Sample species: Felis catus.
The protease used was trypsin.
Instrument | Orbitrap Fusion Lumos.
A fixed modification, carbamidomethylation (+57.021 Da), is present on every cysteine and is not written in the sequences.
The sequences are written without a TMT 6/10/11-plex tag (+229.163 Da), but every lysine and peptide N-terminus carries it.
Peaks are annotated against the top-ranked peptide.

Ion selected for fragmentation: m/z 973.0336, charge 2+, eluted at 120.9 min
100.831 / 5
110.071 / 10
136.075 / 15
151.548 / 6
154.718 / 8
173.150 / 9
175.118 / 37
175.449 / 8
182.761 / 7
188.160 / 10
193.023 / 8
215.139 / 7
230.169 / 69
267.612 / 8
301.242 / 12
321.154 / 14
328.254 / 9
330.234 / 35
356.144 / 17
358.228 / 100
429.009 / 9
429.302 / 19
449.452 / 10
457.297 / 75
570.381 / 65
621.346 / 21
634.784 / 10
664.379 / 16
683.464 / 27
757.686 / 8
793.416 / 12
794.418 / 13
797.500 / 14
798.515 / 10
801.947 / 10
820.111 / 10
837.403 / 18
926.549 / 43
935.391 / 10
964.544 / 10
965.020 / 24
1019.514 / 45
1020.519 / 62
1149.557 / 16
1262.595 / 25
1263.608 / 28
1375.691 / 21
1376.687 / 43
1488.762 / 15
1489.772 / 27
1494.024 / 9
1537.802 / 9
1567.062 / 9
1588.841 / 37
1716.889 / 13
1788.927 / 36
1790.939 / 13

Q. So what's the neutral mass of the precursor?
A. Subtract 1.00728 from the m/z and multiply the result by 2: 1944.053 Da.

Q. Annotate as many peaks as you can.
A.
- imm(Y), 136.075
- y1, 175.118
- cleaved tag, 230.169
- y2-17, 321.154
- a1, 330.234
- internal EPE, 356.144
- b1, 358.228
- a2, 429.302
- b2, 457.297
- b3, 570.381
- y6, 664.379
- b4, 683.464
- y7, 793.416
- y14(2+), 794.418
- b5, 797.500
- b6, 926.549
- y9, 1019.514
- y11, 1262.595
- y11 M+1, 1263.608
- y12, 1375.691
- y13, 1488.762

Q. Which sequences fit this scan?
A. QVLLNEPEEAAALYR
Confidence in the match: high

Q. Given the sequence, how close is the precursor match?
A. The calculated m/z equals 973.0332; accordingly, the error equals +0.4 ppm.

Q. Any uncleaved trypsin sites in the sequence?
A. Zero missed sites.

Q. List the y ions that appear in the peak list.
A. y1, y6, y7, y9, y11, y12, y13 and y14.